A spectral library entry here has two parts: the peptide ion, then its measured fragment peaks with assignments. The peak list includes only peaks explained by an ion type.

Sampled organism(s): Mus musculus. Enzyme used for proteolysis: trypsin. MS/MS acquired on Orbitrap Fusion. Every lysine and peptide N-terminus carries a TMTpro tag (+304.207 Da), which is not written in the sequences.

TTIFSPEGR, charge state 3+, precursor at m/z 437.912
(120.081, 100.0%) immonium F
(158.093, 14.5%) y1-NH3
(175.119, 16.3%) y1
(199.108, 16.7%) internal PE-CO
(227.103, 13.4%) internal PE
(229.622, 21.6%) y4 2+
(232.141, 46.3%) y2
(305.215, 10.5%) whole tag
(343.174, 6.3%) y3-H2O
(361.184, 25.6%) y3
(378.268, 5.5%) a1
(406.263, 48.0%) b1
(441.211, 14.3%) y4-NH3
(458.237, 38.1%) y4
(479.317, 13.6%) a2
(489.301, 41.0%) b2-H2O
(507.312, 74.4%) b2
(545.270, 31.7%) y5
(592.401, 18.2%) a3
(602.385, 10.3%) b3-H2O
(620.396, 29.9%) b3
(674.328, 14.4%) y6-H2O
(692.339, 29.8%) y6
Certainty: 99%

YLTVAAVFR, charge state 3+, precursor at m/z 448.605
(115.087, 7.8%) internal AA-CO
(120.081, 17.3%) immonium F
(136.076, 2.9%) immonium Y
(143.082, 4.9%) internal AA
(143.118, 9.7%) internal VA-CO
(158.093, 14.4%) y1-NH3
(171.113, 8.9%) internal VA
(175.119, 32.3%) y1
(219.150, 6.8%) internal VF-CO
(242.151, 18.1%) internal VAA
(247.145, 4.6%) internal VF
(305.162, 34.5%) y2-NH3
(305.216, 20.2%) whole tag
(322.189, 20.2%) y2
(404.231, 6.3%) y3-NH3
(421.257, 20.6%) y3
(440.285, 27.8%) a1
(468.280, 100.0%) b1
(492.295, 41.7%) y4
(553.369, 8.6%) a2
(563.332, 73.6%) y5
(581.364, 39.9%) b2
(654.416, 2.8%) a3
(662.401, 21.8%) y6
(664.402, 36.6%) b3-H2O
(682.412, 25.0%) b3
(763.448, 3.3%) y7
Certainty: 99%

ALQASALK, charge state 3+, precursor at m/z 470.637
(141.066, 3.6%) internal AS-H2O
(159.077, 2.9%) internal AS
(282.707, 4.4%) y2 2+
(305.215, 12.3%) whole tag
(348.258, 13.8%) a1
(376.253, 100.0%) b1
(451.321, 88.1%) y1
(461.342, 5.6%) a2
(489.337, 91.5%) b2
(564.406, 38.5%) y2
(589.400, 7.4%) a3
(617.396, 43.5%) b3
(635.443, 10.9%) y3
(688.433, 16.2%) b4
(722.475, 5.0%) y4
(757.454, 16.1%) b5-H2O
(775.466, 5.3%) b5
Certainty: 99%

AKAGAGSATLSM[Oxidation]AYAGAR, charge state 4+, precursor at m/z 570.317
(136.076, 18.6%) immonium Y
(158.093, 11.3%) y1-NH3
(175.120, 29.0%) y1
(235.075, 14.2%) internal SM[Oxidation]
(286.152, 9.8%) y3-NH3
(292.130, 10.1%) internal YAG
(303.179, 25.0%) y3
(357.189, 9.6%) y4-NH3
(374.216, 46.8%) y4
(404.782, 29.9%) b2 2+
(440.301, 21.8%) b3 2+
(468.811, 55.2%) b4 2+
(504.330, 35.2%) b5 2+
(520.253, 8.3%) y5-NH3
(532.841, 69.7%) b6 2+
(537.280, 56.6%) y5
(567.352, 38.7%) b7-H2O 2+
(576.357, 100.0%) b7 2+
(602.870, 21.5%) b8-H2O 2+
(608.318, 94.3%) y6
(611.876, 82.6%) b8 2+
(653.395, 69.6%) b9-H2O 2+
(662.400, 68.9%) b9 2+
(691.355, 43.8%) y7-CH4SO
(753.452, 15.9%) b11-H2O 2+
(755.354, 13.3%) y7
(778.387, 91.3%) y8-CH4SO
(842.385, 19.2%) y8
(891.471, 14.7%) y9-CH4SO
Certainty: 99%